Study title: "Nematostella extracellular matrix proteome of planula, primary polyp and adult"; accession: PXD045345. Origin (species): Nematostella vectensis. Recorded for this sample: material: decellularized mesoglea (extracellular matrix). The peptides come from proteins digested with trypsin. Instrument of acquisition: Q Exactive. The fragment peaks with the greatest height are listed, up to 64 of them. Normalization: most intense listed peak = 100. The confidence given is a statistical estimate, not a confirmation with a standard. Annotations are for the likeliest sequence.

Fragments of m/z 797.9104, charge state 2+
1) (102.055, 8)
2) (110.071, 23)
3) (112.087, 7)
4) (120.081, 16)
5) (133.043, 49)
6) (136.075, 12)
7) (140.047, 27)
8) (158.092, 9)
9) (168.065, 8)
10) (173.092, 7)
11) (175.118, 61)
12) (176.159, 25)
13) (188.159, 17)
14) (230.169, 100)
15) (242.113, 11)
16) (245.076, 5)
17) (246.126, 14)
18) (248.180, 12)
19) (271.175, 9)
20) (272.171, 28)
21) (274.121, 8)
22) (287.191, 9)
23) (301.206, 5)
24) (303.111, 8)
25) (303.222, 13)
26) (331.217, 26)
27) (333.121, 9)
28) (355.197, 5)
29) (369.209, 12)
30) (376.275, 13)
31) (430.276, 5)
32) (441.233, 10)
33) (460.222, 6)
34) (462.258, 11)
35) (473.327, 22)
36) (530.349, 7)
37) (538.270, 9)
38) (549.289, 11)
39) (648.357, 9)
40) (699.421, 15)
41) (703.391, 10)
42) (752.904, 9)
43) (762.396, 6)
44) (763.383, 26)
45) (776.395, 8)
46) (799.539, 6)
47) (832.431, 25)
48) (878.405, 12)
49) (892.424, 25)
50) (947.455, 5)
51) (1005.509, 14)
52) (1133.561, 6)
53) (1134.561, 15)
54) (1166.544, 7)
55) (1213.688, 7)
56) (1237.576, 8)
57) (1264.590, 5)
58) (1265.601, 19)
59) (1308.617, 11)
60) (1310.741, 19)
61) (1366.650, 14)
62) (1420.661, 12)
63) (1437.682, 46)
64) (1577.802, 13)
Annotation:
ion	m/z
y1	175.118
y4	430.276
y6	703.391
y7	832.431
y8	947.455
y10	1133.561
y11	1264.590
b1	331.217
b2	462.258
b3	549.289
b4	648.357
b5	763.383
b6	892.424
b7	1005.509
y1-NH3	158.092
y2-NH3	271.175
a1	303.222
C(cam)AA internal	303.111
immonium E	102.055
immonium R-NH3	112.087
immonium C(cam)	133.043
intact tag	230.169
Proposed peptide: (tmt)-TMSVDELC(cam)AAIR
P(correct): 99%
PTMs: a TMT 6/10/11-plex tag on the N-terminus and carbamidomethylation on C8
Theoretical neutral mass: 1593.8058 Da
Precursor error: +0.3 ppm
Bond coverage: 9 of 11
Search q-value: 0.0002
Organism: Nematostella vectensis
Measured neutral mass: 1593.806 Da